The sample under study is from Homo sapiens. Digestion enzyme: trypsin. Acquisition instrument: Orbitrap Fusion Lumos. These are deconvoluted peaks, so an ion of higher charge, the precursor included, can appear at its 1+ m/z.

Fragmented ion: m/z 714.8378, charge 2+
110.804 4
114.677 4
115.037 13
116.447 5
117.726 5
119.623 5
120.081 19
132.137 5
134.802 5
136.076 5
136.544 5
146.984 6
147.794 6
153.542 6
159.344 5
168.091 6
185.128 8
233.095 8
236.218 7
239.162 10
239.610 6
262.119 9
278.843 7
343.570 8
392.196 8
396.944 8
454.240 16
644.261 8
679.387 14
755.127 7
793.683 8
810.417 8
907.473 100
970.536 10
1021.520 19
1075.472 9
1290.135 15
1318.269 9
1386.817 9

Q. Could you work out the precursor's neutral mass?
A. The calculation (m/z − 1.00728) × 2 returns 1427.661 Da.

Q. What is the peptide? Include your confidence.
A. EMFNPMYALFR[Label:13C(6)15N(4)]
ID confidence: almost certain, 99%

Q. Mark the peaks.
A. 120.08: F immonium | 136.08: Y immonium | 185.13: y1+ | 233.10: a2+ | 262.12: int. FN | 454.24: y7++ | 679.39: y5+ | 810.42: y6+ | 907.47: y7+ | 1021.52: y8+

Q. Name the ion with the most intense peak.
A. At m/z 907.473: y7+, corresponding to the last 7 residues (PMYALFR), charge 1+.

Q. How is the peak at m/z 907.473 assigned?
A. m/z 907.473 is assigned as y7+, that is, the last 7 residues (PMYALFR), charge 1+.

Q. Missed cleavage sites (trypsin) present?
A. None.